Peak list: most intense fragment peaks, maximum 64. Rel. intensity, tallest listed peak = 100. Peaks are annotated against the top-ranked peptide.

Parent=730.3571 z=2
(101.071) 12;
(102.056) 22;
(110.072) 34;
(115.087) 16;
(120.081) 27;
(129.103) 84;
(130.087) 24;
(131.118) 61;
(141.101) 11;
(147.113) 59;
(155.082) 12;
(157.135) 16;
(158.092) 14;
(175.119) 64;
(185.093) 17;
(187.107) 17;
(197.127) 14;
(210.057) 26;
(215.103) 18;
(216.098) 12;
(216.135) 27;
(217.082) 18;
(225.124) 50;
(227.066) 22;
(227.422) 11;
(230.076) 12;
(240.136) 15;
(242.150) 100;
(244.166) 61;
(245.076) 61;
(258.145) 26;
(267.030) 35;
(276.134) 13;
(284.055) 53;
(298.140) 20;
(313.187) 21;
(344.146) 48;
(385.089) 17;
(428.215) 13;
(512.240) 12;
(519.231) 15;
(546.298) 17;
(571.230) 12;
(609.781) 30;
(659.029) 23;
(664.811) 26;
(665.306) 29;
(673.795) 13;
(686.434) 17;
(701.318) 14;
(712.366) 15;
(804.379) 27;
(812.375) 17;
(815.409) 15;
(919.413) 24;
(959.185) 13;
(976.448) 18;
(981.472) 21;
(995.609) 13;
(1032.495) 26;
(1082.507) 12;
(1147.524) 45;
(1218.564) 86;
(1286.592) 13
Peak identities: y1 at 147.113 | y4 at 546.298 | y6 at 804.379 | y7 at 919.413 | y8 at 1032.495 | y9 at 1147.524 | y10 at 1218.564 | y10(2+) at 609.781 | b2 at 242.150 | b3 at 313.187 | b4 at 428.215 | y1-H2O at 129.103 | y1-NH3 at 130.087 | y2-H2O at 258.145 | y11-H2O(2+) at 664.811 | y11-NH3(2+) at 665.306 | b2-NH3 at 225.124 | int DLD at 344.146 | Imm-Q at 101.071 | Imm-E at 102.056
Matches:
- LQADLDEERNEK (prob. 0.99)
Modifications: none
Chemical formula: C59H98N18O25
Calculated mass: 1458.6951 Da
Precursor mass error: +3.1 ppm
Bonds covered: 7 of 11
Protein match: Spindle apparatus protein lin-5 (lin-5, P45970)
Protein positions: 469-480
Taxon: Caenorhabditis elegans
Stretches of unproven order: L1-Q2, R9-E11

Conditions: Organisms in this study: Caenorhabditis elegans and Homo sapiens. Peptides were generated by digestion with trypsin. The fragmentation method was HCD, and the measurements were made on Q Exactive HF.